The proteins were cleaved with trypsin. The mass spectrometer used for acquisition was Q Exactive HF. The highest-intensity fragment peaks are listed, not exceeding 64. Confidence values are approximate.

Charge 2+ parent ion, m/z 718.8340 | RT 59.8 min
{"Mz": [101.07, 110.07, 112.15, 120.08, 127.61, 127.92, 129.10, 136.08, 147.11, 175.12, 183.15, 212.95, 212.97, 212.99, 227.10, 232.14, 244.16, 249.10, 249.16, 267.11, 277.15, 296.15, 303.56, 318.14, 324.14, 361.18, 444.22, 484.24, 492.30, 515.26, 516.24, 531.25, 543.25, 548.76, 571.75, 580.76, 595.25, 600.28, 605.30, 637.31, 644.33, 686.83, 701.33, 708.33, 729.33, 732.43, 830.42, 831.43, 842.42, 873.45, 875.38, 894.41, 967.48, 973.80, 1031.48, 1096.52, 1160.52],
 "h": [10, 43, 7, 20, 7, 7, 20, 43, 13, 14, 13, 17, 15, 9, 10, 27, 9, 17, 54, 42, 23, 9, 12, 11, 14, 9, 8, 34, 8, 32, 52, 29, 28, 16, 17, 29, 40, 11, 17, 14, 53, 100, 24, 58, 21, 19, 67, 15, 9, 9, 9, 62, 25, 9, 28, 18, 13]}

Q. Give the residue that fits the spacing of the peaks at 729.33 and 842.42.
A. The two peaks differ by 113.09; this matches leucine or isoleucine (L/I), residue mass 113.08.

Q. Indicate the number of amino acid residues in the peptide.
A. Number of residues: 11.

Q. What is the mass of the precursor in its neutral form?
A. Applying (m/z − 1.00728) × 2 yields 1435.653 Da.

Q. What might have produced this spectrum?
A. {"YLEHWLSM(ox)EGR": 0.99}

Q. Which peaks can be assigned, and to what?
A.
  686.83 precursor-CH4SO++
  830.42 y7-CH4SO
  894.41 y7
  708.33 y6
  249.16 a2
  644.33 y6-CH4SO
  516.24 y8++
  110.07 imm. H
  136.08 imm. Y
  267.11 int(EH)
  595.25 y5
  484.24 y8-CH4SO++
  515.26 a4
  531.25 y5-CH4SO
  580.76 y9++
  543.25 b4
  1031.48 y8
  232.14 y2
  967.48 y8-CH4SO
  277.15 b2
  729.33 b5
  1096.52 y9-CH4SO
  571.75 y9-H2O++
  249.10 int(EH-H2O)
  605.30 y10-CH4SO++
  548.76 y9-CH4SO++
  175.12 y1
  324.14 int(HW)
  637.31 y10++
  1160.52 y9
  842.42 b6
  361.18 y3
  296.15 int(HW-CO)
  444.22 y4-CH4SO

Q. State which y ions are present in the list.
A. y1, y2, y3, y5, y6, y7, y8, y9 and y10.